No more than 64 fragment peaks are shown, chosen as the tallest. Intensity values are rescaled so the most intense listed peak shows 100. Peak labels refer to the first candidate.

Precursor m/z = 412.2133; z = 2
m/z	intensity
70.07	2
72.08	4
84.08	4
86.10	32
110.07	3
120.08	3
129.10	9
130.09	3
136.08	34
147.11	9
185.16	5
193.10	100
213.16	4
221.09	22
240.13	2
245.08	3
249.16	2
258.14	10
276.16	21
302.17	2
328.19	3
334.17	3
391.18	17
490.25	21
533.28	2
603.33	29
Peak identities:
| m/z | ion |
|---|---|
| 147.11 | y1+ |
| 276.16 | y2+ |
| 391.18 | y3+ |
| 490.25 | y4+ |
| 603.33 | y5+ |
| 302.17 | y5++ |
| 221.09 | b2+ |
| 334.17 | b3+ |
| 129.10 | y1-H2O+ |
| 130.09 | y1-NH3+ |
| 258.14 | y2-H2O+ |
| 193.10 | a2+ |
| 185.16 | int LV-CO |
| 213.16 | int LV |
| 245.08 | int DE |
| 328.19 | int LVD |
| 72.08 | imm. V |
| 84.08 | imm. K-NH3 |
| 86.10 | imm. L/I |
| 136.08 | imm. Y |
Possible identities:
1) GYLVDEK | 99%
Formula: C37H58N8O13
Theoretical neutral mass: 822.4123 Da
Precursor mass error: -0.3 ppm
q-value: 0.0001
Residues the ladder does not order: G1-Y2

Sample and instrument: Sample: Arabidopsis thaliana. Sample conditions: strain: Col-0; material: root; treatment: biotin 150 µM, 1 h; extract: streptavidin pull-down of biotinylated proteins. Proteolysis was carried out with trypsin. Run on Q Exactive HF. These are deconvoluted peaks, so an ion of higher charge, the precursor included, can appear at its 1+ m/z.